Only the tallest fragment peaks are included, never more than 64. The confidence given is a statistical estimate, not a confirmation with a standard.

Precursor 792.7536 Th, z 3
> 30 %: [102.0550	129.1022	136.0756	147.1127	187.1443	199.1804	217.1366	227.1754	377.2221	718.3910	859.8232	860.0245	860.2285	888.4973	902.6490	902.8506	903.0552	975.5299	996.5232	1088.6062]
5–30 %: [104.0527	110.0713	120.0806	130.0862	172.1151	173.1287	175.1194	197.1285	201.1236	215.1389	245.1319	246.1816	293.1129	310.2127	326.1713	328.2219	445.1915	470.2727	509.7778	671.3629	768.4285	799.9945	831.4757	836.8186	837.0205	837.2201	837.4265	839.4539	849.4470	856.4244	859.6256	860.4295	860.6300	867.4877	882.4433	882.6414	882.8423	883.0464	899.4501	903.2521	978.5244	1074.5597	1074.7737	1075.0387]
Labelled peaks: 102.0550 [imm E] | 104.0527 [imm M] | 129.1022 [y1-H2O] | 130.0862 [y1-NH3] | 136.0756 [imm Y] | 147.1127 [y1] | 199.1804 [a2] | 227.1754 [b2] | 246.1816 [y2] | 310.2127 [b3-H2O] | 326.1713 [internal PVE] | 328.2219 [b3] | 377.2221 [y3] | 445.1915 [internal TVED] | 671.3629 [b6] | 718.3910 [y6] | 831.4757 [y7] | 867.4877 [b8] | 888.4973 [y8] | 975.5299 [y9] | 996.5232 [b9] | 1088.6062 [y10]
Top candidate: IITVEDPVEYELSGINQVMVK (secure, 99%)
Molecular formula: C106H174N24O35S
Monoisotopic mass: 2375.2294 Da
Share of listed intensity explained: 44%
Cleavages seen: 13 of 20

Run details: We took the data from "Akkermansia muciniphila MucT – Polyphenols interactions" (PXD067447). Source organism: Akkermansia muciniphila ATCC BAA-835. Sample details: strain: MucT (ATCC BAA-835); material: cells; medium: basal medium; treatment: vehicle control; time: 21 h. Cleaved with trypsin. Instrument = Orbitrap Exploris 480; fragmentation = HCD.